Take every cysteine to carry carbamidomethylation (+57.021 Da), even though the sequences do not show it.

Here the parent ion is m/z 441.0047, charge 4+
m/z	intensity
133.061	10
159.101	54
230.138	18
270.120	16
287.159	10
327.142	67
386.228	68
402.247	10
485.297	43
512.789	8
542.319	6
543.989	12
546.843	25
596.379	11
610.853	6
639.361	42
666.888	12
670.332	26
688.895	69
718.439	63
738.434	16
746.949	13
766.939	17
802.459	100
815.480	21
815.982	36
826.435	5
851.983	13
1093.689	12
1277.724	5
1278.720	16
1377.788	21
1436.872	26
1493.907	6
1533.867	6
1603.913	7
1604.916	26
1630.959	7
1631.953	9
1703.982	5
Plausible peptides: {"DHGFPVRVVVPGVVGAR": "99%"}
Theoretical neutral mass: 1759.9846 Da | Precursor mass error: +2.9 ppm | Matched intensity: 85% | Protein match: Sulfite oxidase, mitochondrial (Suox, Q8R086) | Location: 361-377 | Taxon: Mus musculus | Precursor neutral mass: 1759.990 Da | Residues whose order the peaks leave open: F4-P5, V10-P11
Ion assignments:
133.061	10	c_1
159.101	54	z_1
230.138	18	z_2
270.120	16	c_2
287.159	10	z_3
327.142	67	c_3
386.228	68	z_4
402.247	10	y_4
485.297	43	z_5
512.789	8	c_9^2
542.319	6	z_6
543.989	12	z_16^3
546.843	25	z_11^2
596.379	11	z_12^2
610.853	6	c_11^2
639.361	42	none
666.888	12	none
670.332	26	c_6
688.895	69	c_13^2
718.439	63	z_14^2
738.434	16	z_8
746.949	13	z_15^2
766.939	17	c_15^2
802.459	100	c_16^2
815.480	21	z_16^2
815.982	36	z_16^2 iso1
826.435	5	c_7
851.983	13	none
1093.689	12	z_11+H
1277.724	5	c_12
1278.720	16	none
1377.788	21	none
1436.872	26	z_14+H
1493.907	6	z_15+H
1533.867	6	none
1603.913	7	c_16
1604.916	26	none
1630.959	7	z_16+H
1631.953	9	z_16+H iso1
1703.982	5	none

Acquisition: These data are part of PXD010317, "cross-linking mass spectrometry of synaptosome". The sample originates from Mus musculus. The sample: run type: fraction series; strain: C57BL/6; material: cerebellum; extract: synaptosome fraction; treatment: DSSO cross-linking; fraction: SCX fraction 18. The peptides result from digestion with trypsin. Instrument: LTQ Orbitrap Elite (fragmentation by ETD).